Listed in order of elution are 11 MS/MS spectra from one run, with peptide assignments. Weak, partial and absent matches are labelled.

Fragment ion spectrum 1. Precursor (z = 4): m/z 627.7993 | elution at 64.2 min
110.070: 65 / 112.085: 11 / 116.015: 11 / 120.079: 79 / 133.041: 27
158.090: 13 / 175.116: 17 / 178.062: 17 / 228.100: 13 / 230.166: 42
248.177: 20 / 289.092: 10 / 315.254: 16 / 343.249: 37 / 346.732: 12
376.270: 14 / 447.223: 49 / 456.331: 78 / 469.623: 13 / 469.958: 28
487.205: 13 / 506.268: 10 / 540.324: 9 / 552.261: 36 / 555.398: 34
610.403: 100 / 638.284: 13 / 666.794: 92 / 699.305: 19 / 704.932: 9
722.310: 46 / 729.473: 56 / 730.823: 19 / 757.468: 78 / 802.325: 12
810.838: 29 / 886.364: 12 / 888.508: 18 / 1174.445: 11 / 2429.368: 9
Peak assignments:
110.070,imm(H)
112.085,imm(R-NH3)
120.079,imm(F)
133.041,imm(C(cam))
158.090,y1-NH3
175.116,y1
230.166,tag ion
289.092,C(cam)Q internal
315.254,a1
343.249,b1
447.223,y5
456.331,b2
552.261,y10++
610.403,b4
638.284,y12++
666.794,y13++
699.305,y7
722.310,y14-NH3++
729.473,a5
730.823,y14++
757.468,b5
802.325,y15-NH3++
810.838,y15++
888.508,b6
Best match: (tmt)-IIPGFMC(cam)QGGDFTRHN(deam)GTGGR [very high]
Chemical formula: C104[13C]4H167N32[15N]O32S2 | Calculated mass: 2507.2001 Da | Mass error: -12.7 ppm | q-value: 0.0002 | Organism: Mus musculus | Precursor neutral mass: 2507.168 Da

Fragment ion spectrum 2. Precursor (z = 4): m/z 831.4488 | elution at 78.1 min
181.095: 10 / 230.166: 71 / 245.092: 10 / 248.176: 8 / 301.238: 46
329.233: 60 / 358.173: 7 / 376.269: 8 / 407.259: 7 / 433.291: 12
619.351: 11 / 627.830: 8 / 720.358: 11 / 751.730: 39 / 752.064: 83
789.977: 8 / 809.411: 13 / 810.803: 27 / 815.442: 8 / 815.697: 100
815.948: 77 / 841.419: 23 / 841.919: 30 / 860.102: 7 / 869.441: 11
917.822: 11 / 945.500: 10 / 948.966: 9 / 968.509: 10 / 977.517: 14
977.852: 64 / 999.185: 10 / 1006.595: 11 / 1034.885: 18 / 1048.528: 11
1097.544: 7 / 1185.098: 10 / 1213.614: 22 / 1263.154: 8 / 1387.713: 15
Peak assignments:
230.166,tag ion
301.238,a1
329.233,b1
358.173,PM(ox)I internal
376.269,y1
433.291,y2
619.351,y4
720.358,y11++
751.730,y16+++
752.064,y16+++ iso1
815.442,parent-CH4SO++++
841.419,y13++
841.919,y13++ iso1
869.441,y6
968.509,y7
1006.595,b8-CH4SO
1097.544,y8
Best match: (tmt)-VPM(ox)ILVGN(deam)K(tmt)VDLEGEREVSYGEGK(tmt) [low]; or (tmt)-VPM(ox)ILVGNK(tmt)VDLEGEREVSYGEGK(tmt) selected as M+1 [very low]
Precursor neutral mass: 3321.766 Da

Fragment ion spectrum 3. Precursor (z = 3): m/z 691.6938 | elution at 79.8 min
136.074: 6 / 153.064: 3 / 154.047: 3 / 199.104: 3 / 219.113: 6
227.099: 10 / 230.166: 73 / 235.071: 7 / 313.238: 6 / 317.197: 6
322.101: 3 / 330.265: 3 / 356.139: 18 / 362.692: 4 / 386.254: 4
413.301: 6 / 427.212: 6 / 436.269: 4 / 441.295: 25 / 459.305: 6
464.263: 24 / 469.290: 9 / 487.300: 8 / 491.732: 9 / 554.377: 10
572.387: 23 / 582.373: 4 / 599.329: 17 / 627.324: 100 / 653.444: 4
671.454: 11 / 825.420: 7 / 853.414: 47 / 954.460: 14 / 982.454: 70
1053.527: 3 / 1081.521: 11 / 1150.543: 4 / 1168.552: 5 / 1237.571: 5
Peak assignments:
136.074,imm(Y)
199.104,PE-CO internal
227.099,PE internal
230.166,tag ion
235.071,SM(ox) internal
317.197,b1
322.101,SSM(ox) internal
356.139,PEE internal
436.269,a2
441.295,y2-H2O
459.305,y2
464.263,b2
554.377,y3-H2O
572.387,y3
599.329,a3
627.324,b3
653.444,y4-H2O
671.454,y4
825.420,a5
853.414,b5
954.460,a6
982.454,b6
1053.527,a7
1081.521,b7
1150.543,b8-H2O
1168.552,b8
1237.571,b9-H2O
Best match: (tmt)-SFYPEEVSSM(ox)VLT(-h2o)K(tmt) [high]
Chemical formula: C89[13C]8H151N17[15N]2O28S | Calculated mass: 2072.0906 Da | Mass error: -14.9 ppm | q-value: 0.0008 | Organism: Mus musculus | Precursor neutral mass: 2072.060 Da

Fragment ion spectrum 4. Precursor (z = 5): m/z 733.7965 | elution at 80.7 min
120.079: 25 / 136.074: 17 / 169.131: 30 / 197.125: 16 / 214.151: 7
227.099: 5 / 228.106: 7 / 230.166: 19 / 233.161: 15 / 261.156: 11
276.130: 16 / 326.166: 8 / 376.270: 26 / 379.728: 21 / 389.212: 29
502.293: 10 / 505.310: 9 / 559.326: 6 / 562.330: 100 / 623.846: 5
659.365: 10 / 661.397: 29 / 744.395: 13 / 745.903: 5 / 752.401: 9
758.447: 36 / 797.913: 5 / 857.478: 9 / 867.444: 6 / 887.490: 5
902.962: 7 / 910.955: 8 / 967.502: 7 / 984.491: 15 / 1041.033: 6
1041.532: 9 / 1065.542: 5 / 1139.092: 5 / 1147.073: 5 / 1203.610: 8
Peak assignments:
120.079,imm(F)
136.074,imm(Y)
169.131,PV-CO internal
197.125,PV internal
227.099,EP internal
230.166,tag ion
233.161,a2
261.156,b2
276.130,FQ internal
326.166,PVE internal
376.270,y1
379.728,y5++
389.212,b3
502.293,b4
505.310,y2
562.330,y3
661.397,y4
758.447,y5
887.490,y6
Best match: IFQILYANEGESK(tmt)K(tmt)EPEFPVEPVGEK(tmt) [high]
Chemical formula: C161[13C]12H269N34[15N]3O49 | Calculated mass: 3664.0009 Da | Mass error: -14.9 ppm | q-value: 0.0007 | Organism: Mus musculus | Precursor neutral mass: 3663.946 Da

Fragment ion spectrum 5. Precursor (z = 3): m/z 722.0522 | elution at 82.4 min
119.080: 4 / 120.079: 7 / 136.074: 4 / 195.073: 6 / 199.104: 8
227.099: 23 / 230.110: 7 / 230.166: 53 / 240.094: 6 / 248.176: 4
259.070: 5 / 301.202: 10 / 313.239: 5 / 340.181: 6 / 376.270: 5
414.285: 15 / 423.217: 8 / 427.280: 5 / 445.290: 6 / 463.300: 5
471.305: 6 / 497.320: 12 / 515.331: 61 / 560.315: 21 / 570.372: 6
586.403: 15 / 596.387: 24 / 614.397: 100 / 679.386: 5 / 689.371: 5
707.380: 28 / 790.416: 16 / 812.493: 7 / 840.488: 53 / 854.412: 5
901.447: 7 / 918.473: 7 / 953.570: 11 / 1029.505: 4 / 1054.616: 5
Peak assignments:
120.079,imm(F)
199.104,PE-CO internal
227.099,PE internal
230.110,TQ internal
230.166,tag ion
301.202,b1
340.181,PEL internal
376.270,y1
414.285,b2
427.280,y2-H2O
445.290,y2
497.320,b3-H2O
515.331,b3
560.315,y3
586.403,a4
596.387,b4-H2O
614.397,b4
689.371,y4-H2O
707.380,y4
790.416,y5-CH4SO
812.493,a6
840.488,b6
854.412,y5
918.473,y6-CH4SO
953.570,b7
1054.616,b8
Best match: (tmt)-ALTVPELTQQM(ox)FDS(-h2o)K(tmt) [low]; or (tmt)-ALTVPELTQQM(ox)FD(-h2o)SK(tmt) [very low]
Precursor neutral mass: 2163.135 Da

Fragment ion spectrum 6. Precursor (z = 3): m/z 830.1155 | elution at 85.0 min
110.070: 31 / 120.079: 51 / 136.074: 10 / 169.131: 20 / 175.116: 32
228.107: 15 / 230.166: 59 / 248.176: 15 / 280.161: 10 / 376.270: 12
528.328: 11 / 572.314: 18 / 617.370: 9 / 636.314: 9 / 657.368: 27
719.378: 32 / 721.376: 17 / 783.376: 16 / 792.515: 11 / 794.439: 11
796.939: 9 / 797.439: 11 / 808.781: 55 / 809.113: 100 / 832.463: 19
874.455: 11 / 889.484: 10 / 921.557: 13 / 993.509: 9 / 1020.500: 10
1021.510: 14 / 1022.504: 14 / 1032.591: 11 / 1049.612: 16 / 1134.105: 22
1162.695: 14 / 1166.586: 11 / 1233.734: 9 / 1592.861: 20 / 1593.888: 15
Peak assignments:
120.079,imm(F)
175.116,y1
230.166,tag ion
617.370,y8++
636.314,b4
783.376,b5
792.515,y4
796.939,y12++
797.439,y12++ iso1
921.557,y5
1032.591,y6-NH3
1049.612,y6
1162.695,y7
1233.734,y8
1592.861,y12
Best match: (tmt)-MSSTFIGNSTAIQELFK(tmt)R [low]; or (tmt)-M(ox)SATFIGNSTAIQELFK(tmt)R [very low]; or (tmt)-M(ox)ASTFIGNSTAIQELFK(tmt)R [very low]
Precursor neutral mass: 2487.325 Da

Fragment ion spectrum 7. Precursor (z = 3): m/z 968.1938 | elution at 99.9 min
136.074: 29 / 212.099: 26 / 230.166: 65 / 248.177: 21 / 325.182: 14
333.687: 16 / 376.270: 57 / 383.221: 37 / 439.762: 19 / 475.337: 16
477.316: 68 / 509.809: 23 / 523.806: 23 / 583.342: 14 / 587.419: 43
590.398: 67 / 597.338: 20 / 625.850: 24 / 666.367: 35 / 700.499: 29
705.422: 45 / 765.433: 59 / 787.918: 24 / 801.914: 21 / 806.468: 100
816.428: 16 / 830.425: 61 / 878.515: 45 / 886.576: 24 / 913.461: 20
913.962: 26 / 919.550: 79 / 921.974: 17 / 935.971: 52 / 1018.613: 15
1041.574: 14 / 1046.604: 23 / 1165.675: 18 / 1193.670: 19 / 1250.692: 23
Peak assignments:
212.099,PN internal
230.166,tag ion
325.182,PNI internal
376.270,y1
477.316,y2
523.806,b4++
587.419,b1
590.398,y3
597.338,b5++
625.850,b6++
700.499,b2
705.422,y4
801.914,b10++
806.468,y5
830.425,b11++
886.576,b3
919.550,y6
935.971,b13++
1018.613,a4
1046.604,b4
1165.675,a5
1193.670,b5
1250.692,b6
Best match: (tmt)-K(tmt)IWC(cam)FGPDGT(-h2o)GPNILTDITK(tmt) [low]; or (tmt)-K(tmt)IWC(cam)FGPD(-h2o)GTGPNILTDITK(tmt) [very low]
Organism: Mus musculus | Precursor neutral mass: 2901.560 Da

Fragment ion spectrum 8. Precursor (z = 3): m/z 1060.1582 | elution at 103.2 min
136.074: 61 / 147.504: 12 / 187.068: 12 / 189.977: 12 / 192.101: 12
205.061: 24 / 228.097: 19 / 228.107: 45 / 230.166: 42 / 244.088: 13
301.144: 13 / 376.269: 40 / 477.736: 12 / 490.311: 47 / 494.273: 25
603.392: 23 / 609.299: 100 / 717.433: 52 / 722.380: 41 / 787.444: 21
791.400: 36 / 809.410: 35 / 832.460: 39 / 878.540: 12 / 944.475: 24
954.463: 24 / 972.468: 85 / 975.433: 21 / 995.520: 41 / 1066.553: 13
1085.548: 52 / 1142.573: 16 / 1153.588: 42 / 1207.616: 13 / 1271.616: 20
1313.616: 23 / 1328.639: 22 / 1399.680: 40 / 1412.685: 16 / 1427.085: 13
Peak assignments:
136.074,imm(Y)
187.068,GE internal
205.061,GM(ox) internal
230.166,tag ion
244.088,GEG internal
376.269,y1
490.311,y2
494.273,b2
603.392,y3
609.299,b3
717.433,y4
722.380,b4
791.400,b5-H2O
809.410,b5
832.460,y5
944.475,a6
954.463,b6-H2O
972.468,b6
995.520,y6
1066.553,y7
1085.548,b7
1142.573,b8
1153.588,y8
1271.616,b9
1313.616,y9
1328.639,b10
1399.680,b11
1412.685,y10
Best match: (tmt)-YTN(deam)LSYIGEGAYGM(ox)VC(cam)SAYDNLNK(tmt) [very high]
Chemical formula: C134[13C]8H214N30[15N]2O46S2 | Calculated mass: 3177.5040 Da | Mass error: -16.1 ppm | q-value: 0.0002 | Precursor neutral mass: 3177.453 Da

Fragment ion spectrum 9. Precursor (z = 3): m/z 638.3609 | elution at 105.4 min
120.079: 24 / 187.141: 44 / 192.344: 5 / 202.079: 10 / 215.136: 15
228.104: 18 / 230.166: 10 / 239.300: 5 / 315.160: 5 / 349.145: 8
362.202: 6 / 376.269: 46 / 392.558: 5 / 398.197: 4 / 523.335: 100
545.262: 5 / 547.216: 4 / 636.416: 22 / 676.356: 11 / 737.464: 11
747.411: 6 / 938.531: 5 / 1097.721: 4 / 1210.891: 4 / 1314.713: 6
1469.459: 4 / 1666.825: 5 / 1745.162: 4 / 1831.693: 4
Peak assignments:
120.079,imm(F)
187.141,a2
202.079,SN internal
215.136,b2
230.166,tag ion
315.160,SNI internal
349.145,FSN internal
362.202,b3
376.269,y1
523.335,y2
545.262,b5-H2O
636.416,y3
676.356,b6
737.464,y4
938.531,y7
Best match: TLFSNIVLSGGSTLFK(tmt) [high]
Chemical formula: C86[13C]4H146N19[15N]O25 | Calculated mass: 1912.0873 Da | Mass error: -13.8 ppm | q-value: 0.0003 | Precursor neutral mass: 1912.061 Da

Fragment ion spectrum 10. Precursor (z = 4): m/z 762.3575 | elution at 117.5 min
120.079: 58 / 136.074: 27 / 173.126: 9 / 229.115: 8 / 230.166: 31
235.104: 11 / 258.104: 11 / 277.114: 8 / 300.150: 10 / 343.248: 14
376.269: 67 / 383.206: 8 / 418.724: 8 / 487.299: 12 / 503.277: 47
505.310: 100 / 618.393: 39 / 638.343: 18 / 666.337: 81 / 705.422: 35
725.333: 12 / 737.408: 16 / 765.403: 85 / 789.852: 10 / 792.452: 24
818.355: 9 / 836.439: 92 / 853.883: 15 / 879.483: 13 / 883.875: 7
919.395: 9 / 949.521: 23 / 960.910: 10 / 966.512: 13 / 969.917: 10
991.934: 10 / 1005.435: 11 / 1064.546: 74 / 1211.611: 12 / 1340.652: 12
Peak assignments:
120.079,imm(F)
136.074,imm(Y)
229.115,LD internal
230.166,tag ion
258.104,EQ internal
277.114,FE internal
300.150,ALD internal
343.248,b1
376.269,y1
487.299,y2-H2O
503.277,b2
505.310,y2
618.393,y3
638.343,a3
666.337,b3
705.422,y4
737.408,a4
765.403,b4
789.852,y13++
792.452,y5
836.439,b5
853.883,y14++
879.483,y6
949.521,b6
966.512,y7
991.934,y16++
1064.546,b7
1211.611,b8
1340.652,b9
Best match: (tmt)-LC(cam)YVALDFEQEMATAASSSSLEK(tmt) + a calcium ion in place of two protons (+37.947 Da) (site open) [high]
Precursor neutral mass: 3045.401 Da

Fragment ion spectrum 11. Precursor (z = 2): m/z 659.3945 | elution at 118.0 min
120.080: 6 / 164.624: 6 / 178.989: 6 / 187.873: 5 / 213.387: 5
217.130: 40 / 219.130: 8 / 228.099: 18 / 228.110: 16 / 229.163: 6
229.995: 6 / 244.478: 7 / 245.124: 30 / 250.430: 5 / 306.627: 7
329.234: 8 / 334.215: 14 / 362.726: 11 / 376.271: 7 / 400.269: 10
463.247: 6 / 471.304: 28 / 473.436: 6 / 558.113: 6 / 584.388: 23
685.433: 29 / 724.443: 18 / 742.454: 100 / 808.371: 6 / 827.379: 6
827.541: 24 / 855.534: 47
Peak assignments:
120.080,imm(F)
217.130,PF-CO internal
219.130,y2
245.124,PF internal
329.234,b1
400.269,b2
463.247,y4
471.304,b3
584.388,b4
685.433,b5
724.443,b6-H2O
742.454,b6
827.541,a7
855.534,b7
Best match: (tmt)-VAALTGLPFVT [very high]
Chemical formula: C60[13C]4H105N12[15N]O16 | Calculated mass: 1316.7907 Da | Mass error: -12.3 ppm | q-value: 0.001 | Organism: Mus musculus | Precursor neutral mass: 1316.774 Da | Cleavage: one end was not made by the enzyme

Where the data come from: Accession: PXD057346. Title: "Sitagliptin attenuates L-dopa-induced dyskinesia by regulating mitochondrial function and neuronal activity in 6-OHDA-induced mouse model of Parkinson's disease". Sampled organism(s): Mus musculus. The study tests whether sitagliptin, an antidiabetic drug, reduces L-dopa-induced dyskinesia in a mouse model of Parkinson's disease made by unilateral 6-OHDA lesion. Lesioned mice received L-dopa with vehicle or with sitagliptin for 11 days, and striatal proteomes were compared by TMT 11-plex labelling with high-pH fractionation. The sample: run type: fraction series; material: striatum; mixed conditions: vehicle + L-dopa and sitagliptin + L-dopa; fraction: fraction 03. The enzyme used for digestion was trypsin. Acquisition details: instrument Orbitrap Exploris 240, fragmentation HCD.